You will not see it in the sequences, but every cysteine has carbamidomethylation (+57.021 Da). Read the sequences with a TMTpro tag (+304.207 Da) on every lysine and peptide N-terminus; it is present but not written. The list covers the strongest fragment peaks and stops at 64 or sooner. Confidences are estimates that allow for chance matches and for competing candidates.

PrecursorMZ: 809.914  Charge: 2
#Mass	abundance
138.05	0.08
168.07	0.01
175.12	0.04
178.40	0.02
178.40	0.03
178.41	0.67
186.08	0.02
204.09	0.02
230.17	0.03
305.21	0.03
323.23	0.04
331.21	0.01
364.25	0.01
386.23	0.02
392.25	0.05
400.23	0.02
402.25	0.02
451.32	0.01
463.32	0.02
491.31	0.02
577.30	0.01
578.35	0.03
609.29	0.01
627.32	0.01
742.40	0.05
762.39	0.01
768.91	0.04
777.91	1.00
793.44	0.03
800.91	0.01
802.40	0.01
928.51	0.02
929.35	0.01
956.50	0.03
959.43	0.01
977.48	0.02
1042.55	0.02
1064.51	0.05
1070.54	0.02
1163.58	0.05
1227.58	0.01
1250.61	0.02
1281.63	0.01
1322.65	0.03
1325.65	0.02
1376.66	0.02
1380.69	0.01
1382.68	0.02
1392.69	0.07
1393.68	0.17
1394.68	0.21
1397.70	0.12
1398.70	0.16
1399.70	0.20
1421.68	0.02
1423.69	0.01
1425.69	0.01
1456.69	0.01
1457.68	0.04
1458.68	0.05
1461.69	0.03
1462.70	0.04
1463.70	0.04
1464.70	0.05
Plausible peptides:
* SVSSQYNM(ox)AGVR [0.90]
Modified residues: oxidation on M8
Chemical formula: C61[13C]7H112N18[15N]2O23S
Matched intensity: 38%
Bond coverage: 9 of 11
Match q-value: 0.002
Termini: one end was not made by the enzyme
Residues whose order the peaks leave open: S4-Q5, G10-V11
Explained peaks:
y1 175.12
y3 331.21
y4 402.25
y11 1227.58
b1 392.25
b2 491.31
b3 578.35
b5 793.44
b6 956.50
b7 1070.54
y7-CH4SO 762.39
y9-CH4SO 977.48
y10-CH4SO 1064.51
y11-CH4SO 1163.58
a1 364.25
a2 463.32
a6 928.51
a7 1042.55
parent-CH4SO++ 777.91
parent-H2O++ 800.91
cleaved tag 305.21

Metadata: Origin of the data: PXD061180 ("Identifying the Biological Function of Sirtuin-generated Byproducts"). Derived from Homo sapiens. The sample: strain: HCT116; material: cell lysate; extract: soluble fraction after 48-58 °C heat gradient; multiplexed treatments: water control, O-acetyl-ADP-ribose, ADP-ribose, nicotinamide, NAD, AMP (1 mM each). The peptides result from digestion with trypsin. How were the spectra acquired? On Orbitrap Fusion Lumos, using HCD.